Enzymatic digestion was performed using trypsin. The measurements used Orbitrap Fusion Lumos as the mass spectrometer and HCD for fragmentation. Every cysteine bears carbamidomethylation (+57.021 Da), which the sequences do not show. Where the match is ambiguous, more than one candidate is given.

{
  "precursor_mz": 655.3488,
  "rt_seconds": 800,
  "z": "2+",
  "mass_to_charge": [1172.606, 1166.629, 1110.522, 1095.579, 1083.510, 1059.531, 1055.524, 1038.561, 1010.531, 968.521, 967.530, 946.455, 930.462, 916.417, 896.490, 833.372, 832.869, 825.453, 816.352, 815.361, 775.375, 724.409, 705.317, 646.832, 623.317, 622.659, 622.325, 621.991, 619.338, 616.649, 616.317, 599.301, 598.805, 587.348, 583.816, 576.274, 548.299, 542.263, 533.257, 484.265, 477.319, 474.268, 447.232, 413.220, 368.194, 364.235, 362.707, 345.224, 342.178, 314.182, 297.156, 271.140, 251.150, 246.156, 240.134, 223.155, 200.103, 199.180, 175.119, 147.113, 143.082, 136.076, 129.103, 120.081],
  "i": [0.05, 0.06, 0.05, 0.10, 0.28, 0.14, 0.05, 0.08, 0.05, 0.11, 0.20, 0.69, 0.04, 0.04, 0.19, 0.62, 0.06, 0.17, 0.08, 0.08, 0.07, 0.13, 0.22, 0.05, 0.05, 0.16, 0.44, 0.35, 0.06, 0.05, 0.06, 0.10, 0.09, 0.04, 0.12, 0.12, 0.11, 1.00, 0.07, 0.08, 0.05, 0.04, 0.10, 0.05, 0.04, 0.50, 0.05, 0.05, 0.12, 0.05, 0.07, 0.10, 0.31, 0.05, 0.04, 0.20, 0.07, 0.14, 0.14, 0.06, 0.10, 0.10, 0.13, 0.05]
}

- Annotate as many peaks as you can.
  175.119 is y1, 447.232 is y5, 576.274 is y6, 705.317 is y7, 833.372 is y8, 946.455 is y9, 1083.510 is y10, 542.263 is y10 2+, 598.805 is y11 2+, 364.235 is b3, 477.319 is b4, 815.361 is y8-H2O, 816.352 is y8-NH3, 533.257 is y10-H2O 2+, 199.180 is a2, 646.832 is precursor-NH3 2+, 223.155 is IH-CO internal, 251.150 is IH internal, 599.301 is y11 2+ isotope

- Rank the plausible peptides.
  IIHLQEEGASGR
Estimated confidence: near certain

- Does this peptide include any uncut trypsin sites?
  No missed cleavages.

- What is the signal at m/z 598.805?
  The peak at m/z 598.805 is the ion y11 2+, which here means the last 11 residues (IHLQEEGASGR), charge 2+.

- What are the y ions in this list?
  y1, y5, y6, y7, y8, y9, y10 and y11.